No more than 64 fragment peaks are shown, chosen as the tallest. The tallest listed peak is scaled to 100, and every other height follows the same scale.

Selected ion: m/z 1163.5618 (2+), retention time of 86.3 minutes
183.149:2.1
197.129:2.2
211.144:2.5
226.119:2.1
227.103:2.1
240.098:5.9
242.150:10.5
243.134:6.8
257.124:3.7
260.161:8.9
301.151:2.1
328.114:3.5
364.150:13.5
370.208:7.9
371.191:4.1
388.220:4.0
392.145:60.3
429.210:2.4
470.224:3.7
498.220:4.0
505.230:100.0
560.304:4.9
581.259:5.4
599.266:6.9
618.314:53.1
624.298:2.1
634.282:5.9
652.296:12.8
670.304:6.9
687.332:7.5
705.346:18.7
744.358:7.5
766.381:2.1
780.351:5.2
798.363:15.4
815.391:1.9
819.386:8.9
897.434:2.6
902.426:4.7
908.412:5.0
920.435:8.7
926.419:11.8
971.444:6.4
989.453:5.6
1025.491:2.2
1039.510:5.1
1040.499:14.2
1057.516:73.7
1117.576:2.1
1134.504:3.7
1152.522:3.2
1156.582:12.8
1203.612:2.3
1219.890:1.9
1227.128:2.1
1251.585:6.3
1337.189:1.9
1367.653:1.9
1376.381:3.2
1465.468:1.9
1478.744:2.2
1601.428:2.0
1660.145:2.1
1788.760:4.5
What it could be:
1) (+42.01)-ADYLISGGTSYVPDDGLTAQQL (almost certain, 99%)
Formula: C102H156N24O38; Theoretical neutral mass: 2325.1012 Da; Intensity explained: 78%; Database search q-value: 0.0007; Observed mass: 2325.109 Da
Fragment annotation:
y2	260.161
y3	388.220
y5	560.304
y10	1057.516
y11	1156.582
b3	392.145
b4	505.230
b5	618.314
b6	705.346
b8	819.386
b9	920.435
y2-H2O	242.150
y2-NH3	243.134
y3-H2O	370.208
y3-NH3	371.191
y10-H2O	1039.510
y10-NH3	1040.499
b6-H2O	687.332
b7-H2O	744.358
b9-H2O	902.426
b10-H2O	989.453
b11-H2O	1152.522
b12-H2O	1251.585
a3	364.150
int VP	197.129
int QQ	257.124
int TAQ	301.151
int PDD	328.114
int TAQQ	429.210
int PDDGL	498.220
int PDDGLT	599.266

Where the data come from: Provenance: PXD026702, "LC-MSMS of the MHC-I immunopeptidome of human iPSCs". The sample was taken from Homo sapiens. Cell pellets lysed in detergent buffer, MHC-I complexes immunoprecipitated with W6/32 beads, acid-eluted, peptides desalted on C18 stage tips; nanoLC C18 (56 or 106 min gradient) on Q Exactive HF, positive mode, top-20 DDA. Conditions of this sample: strain: Fibro-iPSC; material: cells; treatment: untreated; extract: MHC class I immunoprecipitation (W6/32). No protease was used to prepare these peptides. The experiment used Q Exactive HF as its mass spectrometer.